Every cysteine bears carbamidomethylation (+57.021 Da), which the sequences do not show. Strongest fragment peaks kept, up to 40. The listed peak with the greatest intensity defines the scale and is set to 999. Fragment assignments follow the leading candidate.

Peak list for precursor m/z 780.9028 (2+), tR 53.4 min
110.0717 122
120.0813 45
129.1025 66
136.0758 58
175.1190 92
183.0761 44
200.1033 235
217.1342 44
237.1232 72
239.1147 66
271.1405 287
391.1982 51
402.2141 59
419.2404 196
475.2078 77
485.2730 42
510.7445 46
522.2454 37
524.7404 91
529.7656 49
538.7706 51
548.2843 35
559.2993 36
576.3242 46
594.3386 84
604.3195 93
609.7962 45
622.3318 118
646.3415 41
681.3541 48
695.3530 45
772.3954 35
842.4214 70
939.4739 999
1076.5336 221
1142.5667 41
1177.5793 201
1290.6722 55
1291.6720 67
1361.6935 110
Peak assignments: y1 +R 175.1190, y3 +PF 419.2404, y4 +E 548.2843, y5 +F 695.3530, y6 +F 842.4214, y7 +P 939.4739, y8 +H 1076.5336, y8^2 538.7706, y9 +T 1177.5793, y10 +L 1290.6722, y11 +A 1361.6935, y11^2 681.3541, b2 +AQ 200.1033, b3 +A 271.1405, b5 +LT 485.2730, b6 +H 622.3318, b10 1142.5667, y3-17 402.2141, y8-18^2 529.7656, b2-17 183.0761, b6-18 604.3195, a6 594.3386, precursor-17^2 772.3954, int(TH) 239.1147, immonium H 110.0717, immonium F 120.0813, y10 isotope 1291.6720
Shortlist: {"AQALTHPFFEPFR": "99%"}
PTMs: none | Formula: C75H105N19O18 | Precursor mass error: +1.6 ppm | Explained intensity: 83% | Bonds covered: 10 of 12 | Source protein: Mitogen-activated protein kinase 13 (MAPK13, O15264) | Residues: 300-312 | Organism: Homo sapiens

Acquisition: Species sampled: Homo sapiens. Acquired with HCD fragmentation.